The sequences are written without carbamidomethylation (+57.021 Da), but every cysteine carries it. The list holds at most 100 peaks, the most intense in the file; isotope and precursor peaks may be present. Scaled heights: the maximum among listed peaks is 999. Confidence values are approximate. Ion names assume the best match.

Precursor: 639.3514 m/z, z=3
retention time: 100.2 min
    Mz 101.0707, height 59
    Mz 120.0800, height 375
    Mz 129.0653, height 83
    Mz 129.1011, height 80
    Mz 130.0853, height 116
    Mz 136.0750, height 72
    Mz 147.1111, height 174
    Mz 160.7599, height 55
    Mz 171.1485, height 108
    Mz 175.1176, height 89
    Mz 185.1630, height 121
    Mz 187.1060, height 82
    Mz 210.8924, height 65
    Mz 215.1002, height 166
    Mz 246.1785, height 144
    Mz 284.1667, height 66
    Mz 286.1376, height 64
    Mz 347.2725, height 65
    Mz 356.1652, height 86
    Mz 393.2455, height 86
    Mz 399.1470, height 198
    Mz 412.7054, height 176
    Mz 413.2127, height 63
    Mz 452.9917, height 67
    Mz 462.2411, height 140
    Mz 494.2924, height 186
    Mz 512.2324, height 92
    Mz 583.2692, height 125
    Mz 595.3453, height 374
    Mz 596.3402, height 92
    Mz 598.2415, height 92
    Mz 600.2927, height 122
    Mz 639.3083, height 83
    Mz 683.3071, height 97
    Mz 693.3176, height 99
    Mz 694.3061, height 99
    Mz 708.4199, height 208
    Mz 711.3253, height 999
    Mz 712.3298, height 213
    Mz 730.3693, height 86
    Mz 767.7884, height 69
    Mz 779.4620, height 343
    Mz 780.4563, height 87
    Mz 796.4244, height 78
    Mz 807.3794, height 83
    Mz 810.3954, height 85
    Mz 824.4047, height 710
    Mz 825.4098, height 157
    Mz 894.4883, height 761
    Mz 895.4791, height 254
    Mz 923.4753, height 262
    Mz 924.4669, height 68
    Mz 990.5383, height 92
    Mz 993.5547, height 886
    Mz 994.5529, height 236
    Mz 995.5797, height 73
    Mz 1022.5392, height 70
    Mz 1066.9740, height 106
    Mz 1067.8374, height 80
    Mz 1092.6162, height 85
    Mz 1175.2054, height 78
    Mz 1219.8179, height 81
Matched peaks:
mz,ion
147.1111,y1+
246.1785,y2+
393.2455,y3+
494.2924,y4+
595.3453,y5+
708.4199,y6+
779.4620,y7+
894.4883,y8+
993.5547,y9+
1092.6162,y10+
512.2324,b5+
583.2692,b6+
711.3253,b7+
824.4047,b8+
923.4753,b9+
1022.5392,b10+
129.1011,y1-H2O+
130.0853,y1-NH3+
693.3176,b7-H2O+
694.3061,b7-NH3+
807.3794,b8-NH3+
895.4791,a9+
994.5529,a10+
187.1060,int(VD-CO)
215.1002,int(VD)
286.1376,int(VDA)
399.1470,int(PDAD)
598.2415,int(PDADAQ)
101.0707,immonium Q
120.0800,immonium F
712.3298,b7+ M+1
825.4098,b8+ M+1
Peptide: LPDADAQLVVDALTTFVK [very high, 99%]
Elemental formula: C87H142N20O28
Theoretical neutral mass: 1915.0302 Da
Share of listed intensity explained: 75%
Cleavages seen: 13 of 17
Measured neutral mass: 1915.032 Da
Residues the ladder does not order: L1-D5

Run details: Sample origin: Marchantia polymorpha. Conditions of this sample: run type: fraction series; material: thallus with rhizoids; pooled conditions: Tak-1, Tak-2, Mpfer-1, Mpmri-1; extract: strong cation exchange fractionation; fraction: SCX fraction 8. Cleavage enzyme: trypsin. Acquired on Q Exactive Plus with HCD.